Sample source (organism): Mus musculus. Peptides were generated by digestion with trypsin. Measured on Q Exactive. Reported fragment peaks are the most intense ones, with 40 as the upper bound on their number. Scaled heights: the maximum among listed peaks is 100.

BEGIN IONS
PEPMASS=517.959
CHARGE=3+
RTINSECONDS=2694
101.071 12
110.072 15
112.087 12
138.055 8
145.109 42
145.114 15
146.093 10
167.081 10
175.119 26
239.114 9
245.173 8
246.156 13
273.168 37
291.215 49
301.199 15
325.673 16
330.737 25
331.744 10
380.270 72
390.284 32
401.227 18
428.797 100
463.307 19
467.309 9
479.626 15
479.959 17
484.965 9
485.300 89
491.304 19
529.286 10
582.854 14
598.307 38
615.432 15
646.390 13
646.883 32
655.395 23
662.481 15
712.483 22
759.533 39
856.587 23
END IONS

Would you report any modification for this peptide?
Yes, the following: an iTRAQ 4-plex tag on the N-terminus, phosphorylation on S4, an iTRAQ 4-plex tag on K7 and an iTRAQ 4-plex tag on K9.

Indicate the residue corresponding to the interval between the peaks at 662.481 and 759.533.
The interval measures 97.052 and matches proline (P), residue mass 97.053.

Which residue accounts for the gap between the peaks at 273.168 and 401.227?
Gap of 128.059 observed, consistent with residue mass 128.059 for glutamine (Q).

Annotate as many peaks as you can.
y1 +K[iTRAQ4plex] at 291.215; y2 +V at 390.284; y3 +K[iTRAQ4plex] at 662.481; y3++ at 331.744; y4 +P at 759.533; y4++ at 380.270; y5 +P at 856.587; y5++ at 428.797; b1 +[iTRAQ4plex]-Q at 273.168; b2 +Q at 401.227; b3 +Q at 529.286; y6-H3PO4++ at 463.307; b4-H3PO4 at 598.307; a1 at 245.173; prec-H3PO4+++ at 485.300; internal PPK[iTRAQ4plex] at 467.309; immonium Q at 101.071; intact tag at 145.109

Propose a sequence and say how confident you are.
#1 [iTRAQ4plex]-QQQS[Phospho]PPK[iTRAQ4plex]VK[iTRAQ4plex] (99%)

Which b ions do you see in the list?
b1, b2 and b3.

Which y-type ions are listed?
y1, y2, y3, y4 and y5.